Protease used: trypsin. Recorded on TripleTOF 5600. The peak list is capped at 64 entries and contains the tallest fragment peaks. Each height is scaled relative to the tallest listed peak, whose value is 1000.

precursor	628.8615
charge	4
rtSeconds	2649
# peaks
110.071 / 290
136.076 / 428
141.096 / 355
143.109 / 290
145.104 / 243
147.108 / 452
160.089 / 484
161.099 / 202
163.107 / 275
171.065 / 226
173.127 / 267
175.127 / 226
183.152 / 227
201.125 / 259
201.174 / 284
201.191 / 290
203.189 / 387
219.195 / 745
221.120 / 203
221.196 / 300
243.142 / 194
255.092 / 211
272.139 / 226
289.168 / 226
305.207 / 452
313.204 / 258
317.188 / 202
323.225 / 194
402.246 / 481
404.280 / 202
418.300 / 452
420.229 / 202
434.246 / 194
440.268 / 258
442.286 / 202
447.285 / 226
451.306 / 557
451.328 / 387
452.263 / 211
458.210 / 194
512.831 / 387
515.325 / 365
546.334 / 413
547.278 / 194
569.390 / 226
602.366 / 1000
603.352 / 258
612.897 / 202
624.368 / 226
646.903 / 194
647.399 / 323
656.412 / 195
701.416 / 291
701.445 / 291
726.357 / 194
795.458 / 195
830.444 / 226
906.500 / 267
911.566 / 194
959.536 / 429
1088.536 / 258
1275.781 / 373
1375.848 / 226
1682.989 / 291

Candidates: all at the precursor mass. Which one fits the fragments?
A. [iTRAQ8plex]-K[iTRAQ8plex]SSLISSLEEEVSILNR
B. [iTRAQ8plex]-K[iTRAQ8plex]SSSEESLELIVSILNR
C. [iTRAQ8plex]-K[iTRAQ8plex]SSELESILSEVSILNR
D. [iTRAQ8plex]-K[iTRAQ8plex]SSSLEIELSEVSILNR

Answer A: [iTRAQ8plex]-K[iTRAQ8plex]SSLISSLEEEVSILNR.

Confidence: 0.99
Marked peaks:
* 272.14 = y2-NH3
* 402.25 = y3
* 447.29 = b3-H2O^2
* 512.83 = b4^2
* 515.33 = y4
* 602.37 = y5
* 612.90 = b6^2
* 624.37 = prec-H2O^4
* 647.40 = b7-H2O^2
* 656.41 = b7^2
* 906.50 = b11^2
* 911.57 = b3
* 1682.99 = b10